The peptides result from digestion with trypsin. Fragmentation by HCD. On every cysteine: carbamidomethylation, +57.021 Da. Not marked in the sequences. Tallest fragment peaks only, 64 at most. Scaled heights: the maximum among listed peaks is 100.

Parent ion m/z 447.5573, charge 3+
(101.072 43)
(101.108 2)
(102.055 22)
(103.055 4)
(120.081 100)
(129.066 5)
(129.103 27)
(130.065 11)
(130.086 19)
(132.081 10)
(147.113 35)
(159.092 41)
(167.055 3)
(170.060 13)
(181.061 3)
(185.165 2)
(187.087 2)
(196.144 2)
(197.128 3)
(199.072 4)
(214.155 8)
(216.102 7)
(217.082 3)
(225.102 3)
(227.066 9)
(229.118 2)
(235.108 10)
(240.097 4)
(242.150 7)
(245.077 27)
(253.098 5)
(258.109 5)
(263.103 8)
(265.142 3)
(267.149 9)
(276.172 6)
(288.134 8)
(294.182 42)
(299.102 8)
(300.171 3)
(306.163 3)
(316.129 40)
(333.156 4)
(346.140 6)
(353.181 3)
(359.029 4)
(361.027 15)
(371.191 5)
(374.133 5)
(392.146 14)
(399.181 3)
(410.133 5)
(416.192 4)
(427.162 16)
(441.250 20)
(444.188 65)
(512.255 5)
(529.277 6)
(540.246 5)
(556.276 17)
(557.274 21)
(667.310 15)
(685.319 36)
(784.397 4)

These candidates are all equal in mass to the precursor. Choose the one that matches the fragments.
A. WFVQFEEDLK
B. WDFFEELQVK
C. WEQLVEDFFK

Pick C, WEQLVEDFFK. Number of matched b and y ions: 1 for A, 1 for B and 8 for C.

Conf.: firm, 99%
Fragment annotation:
m/z 101.07: imm(Q)
m/z 101.11: imm(K)
m/z 102.06: imm(E)
m/z 120.08: imm(F)
m/z 129.10: y1-H2O
m/z 130.09: y1-NH3
m/z 147.11: y1
m/z 159.09: imm(W)
m/z 214.16: int. QL-CO
m/z 217.08: int. ED-CO
m/z 227.07: int. ED-H2O
m/z 229.12: int. VE
m/z 235.11: int. DF-CO
m/z 240.10: int. EQ-H2O
m/z 242.15: int. QL
m/z 245.08: int. ED
m/z 258.11: int. EQ
m/z 263.10: int. DF
m/z 276.17: y2-H2O
m/z 288.13: a2
m/z 294.18: y2
m/z 316.13: b2
m/z 353.18: int. EQL-H2O
m/z 371.19: int. EQL
m/z 374.13: int. EDF-H2O
m/z 392.15: int. EDF
m/z 416.19: a3
m/z 427.16: b3-NH3
m/z 441.25: y3
m/z 444.19: b3
m/z 529.28: a4
m/z 540.25: b4-NH3
m/z 556.28: y4
m/z 557.27: b4
m/z 667.31: y5-H2O
m/z 685.32: y5